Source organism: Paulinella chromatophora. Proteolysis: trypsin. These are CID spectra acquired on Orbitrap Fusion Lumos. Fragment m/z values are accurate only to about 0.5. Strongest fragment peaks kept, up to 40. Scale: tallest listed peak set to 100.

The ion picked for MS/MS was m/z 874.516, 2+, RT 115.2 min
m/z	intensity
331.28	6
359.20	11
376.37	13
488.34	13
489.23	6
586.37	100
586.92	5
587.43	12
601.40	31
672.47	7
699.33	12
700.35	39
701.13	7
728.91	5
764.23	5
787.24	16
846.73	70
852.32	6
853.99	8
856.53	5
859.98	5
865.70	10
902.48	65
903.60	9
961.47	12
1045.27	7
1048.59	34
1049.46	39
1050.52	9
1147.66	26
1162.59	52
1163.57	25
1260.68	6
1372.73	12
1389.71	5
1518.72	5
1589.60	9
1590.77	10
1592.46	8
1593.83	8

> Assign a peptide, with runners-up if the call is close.
(tmt)-EELVSDFLPLK(tmt)
Estimated confidence: near certain

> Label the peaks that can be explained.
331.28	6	a(1)
359.20	11	b(1)
376.37	13	y(1)
488.34	13	b(2)
489.23	6	n/a
586.37	100	y(3)
586.92	5	n/a
587.43	12	n/a
601.40	31	b(3)
672.47	7	a(4)
699.33	12	y(4)
700.35	39	b(4)
701.13	7	n/a
728.91	5	n/a
764.23	5	n/a
787.24	16	b(5)
846.73	70	y(5)
852.32	6	n/a
853.99	8	n/a
856.53	5	n/a
859.98	5	n/a
865.70	10	precursor-H2O++
902.48	65	b(6)
903.60	9	b(6) M+1
961.47	12	y(6)
1045.27	7	n/a
1048.59	34	y(7)
1049.46	39	b(7)
1050.52	9	b(7) M+1
1147.66	26	y(8)
1162.59	52	b(8)
1163.57	25	b(8) M+1
1260.68	6	y(9)
1372.73	12	b(10)
1389.71	5	y(10)
1518.72	5	n/a
1589.60	9	n/a
1590.77	10	n/a
1592.46	8	n/a
1593.83	8	n/a